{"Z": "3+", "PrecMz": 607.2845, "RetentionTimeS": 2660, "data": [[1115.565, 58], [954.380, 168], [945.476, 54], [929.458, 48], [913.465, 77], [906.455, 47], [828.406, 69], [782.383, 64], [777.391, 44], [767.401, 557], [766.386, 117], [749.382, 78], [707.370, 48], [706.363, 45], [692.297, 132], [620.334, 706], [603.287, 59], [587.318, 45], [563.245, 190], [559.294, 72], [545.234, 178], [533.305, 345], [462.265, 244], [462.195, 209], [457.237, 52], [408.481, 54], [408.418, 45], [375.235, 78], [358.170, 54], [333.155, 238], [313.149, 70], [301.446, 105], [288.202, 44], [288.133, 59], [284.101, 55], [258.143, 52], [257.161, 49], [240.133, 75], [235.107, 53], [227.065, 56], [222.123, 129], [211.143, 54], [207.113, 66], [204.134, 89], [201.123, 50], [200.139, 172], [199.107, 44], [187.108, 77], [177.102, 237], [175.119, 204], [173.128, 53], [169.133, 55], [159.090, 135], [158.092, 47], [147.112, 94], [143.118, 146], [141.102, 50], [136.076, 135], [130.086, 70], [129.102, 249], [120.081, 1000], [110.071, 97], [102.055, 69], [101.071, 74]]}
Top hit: [Carbamidomethyl]-FQETFEDVFSASSLR - 0.70
Assigned peaks:
101.071: imm. Q
102.055: imm. E
120.081: imm. F
158.092: y1-NH3
173.128: int(SL-CO)
175.119: y1
177.102: a1
201.123: int(SL)
207.113: int(FS-CO)
235.107: int(FS)
288.202: y2
333.155: b2
375.235: y3
462.195: b3
462.265: y4
533.305: y5
545.234: b4-H2O
563.245: b4
620.334: y6
692.297: b5-H2O
749.382: y7-H2O
767.401: y7
954.380: b7

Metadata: Sample origin: Equus caballus. Sample details: material: embryo (conceptus). Proteins were cut into peptides with trypsin. The fragmentation method was HCD, and the measurements were made on Q Exactive HF.